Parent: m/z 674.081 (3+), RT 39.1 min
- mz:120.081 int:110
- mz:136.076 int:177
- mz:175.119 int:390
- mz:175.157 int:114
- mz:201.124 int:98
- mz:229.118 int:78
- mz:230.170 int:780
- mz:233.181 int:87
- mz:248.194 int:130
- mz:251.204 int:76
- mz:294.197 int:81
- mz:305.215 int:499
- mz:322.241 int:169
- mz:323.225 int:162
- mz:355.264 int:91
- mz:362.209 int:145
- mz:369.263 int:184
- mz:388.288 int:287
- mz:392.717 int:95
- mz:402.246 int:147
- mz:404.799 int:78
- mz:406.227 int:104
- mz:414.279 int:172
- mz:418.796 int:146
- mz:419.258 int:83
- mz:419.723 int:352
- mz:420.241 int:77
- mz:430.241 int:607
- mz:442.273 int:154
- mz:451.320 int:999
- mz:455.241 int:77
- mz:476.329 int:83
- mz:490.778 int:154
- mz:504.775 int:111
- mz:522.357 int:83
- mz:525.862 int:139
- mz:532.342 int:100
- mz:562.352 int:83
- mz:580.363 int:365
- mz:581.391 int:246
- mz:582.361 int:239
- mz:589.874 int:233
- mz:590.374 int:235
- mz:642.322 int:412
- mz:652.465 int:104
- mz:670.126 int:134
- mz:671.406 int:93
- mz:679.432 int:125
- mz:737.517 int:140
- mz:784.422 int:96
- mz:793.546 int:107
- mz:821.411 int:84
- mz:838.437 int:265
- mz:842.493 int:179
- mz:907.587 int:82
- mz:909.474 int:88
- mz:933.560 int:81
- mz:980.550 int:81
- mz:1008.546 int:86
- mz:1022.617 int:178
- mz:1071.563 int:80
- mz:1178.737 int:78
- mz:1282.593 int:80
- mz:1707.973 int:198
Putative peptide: [TMTpro]-K[TMTpro]VINDYVEK[TMTpro] (secure)
Modified residues: a TMTpro tag on the N-terminus, a TMTpro tag on K1 and a TMTpro tag on K9 | Formula: C74[13C]21H157N15[15N]6O25 | Share of listed intensity explained: 31% | Cleavages seen: 7 of 8 | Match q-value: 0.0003 | Observed mass: 2019.221 Da
Ions assigned: 451.320 [y1]; 305.215 [intact tag]; 580.363 [y2]; 590.374 [b5(2+) isotope]; 589.874 [b5(2+)]; 369.263 [b1(2+)]; 842.493 [y4]; 136.076 [imm Y]; 418.796 [b2(2+)]; 737.517 [b1]; 679.432 [y3]; 671.406 [b6(2+)]; 562.352 [y2-18]; 1071.563 [y6]; 1178.737 [b5]

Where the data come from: The analysed material came from Rattus norvegicus. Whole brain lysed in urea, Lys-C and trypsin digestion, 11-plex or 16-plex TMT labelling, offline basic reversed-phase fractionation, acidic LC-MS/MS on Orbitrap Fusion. The sample: material: whole brain. Protease used: trypsin. Fragment spectra were generated by HCD and measured on Orbitrap Fusion.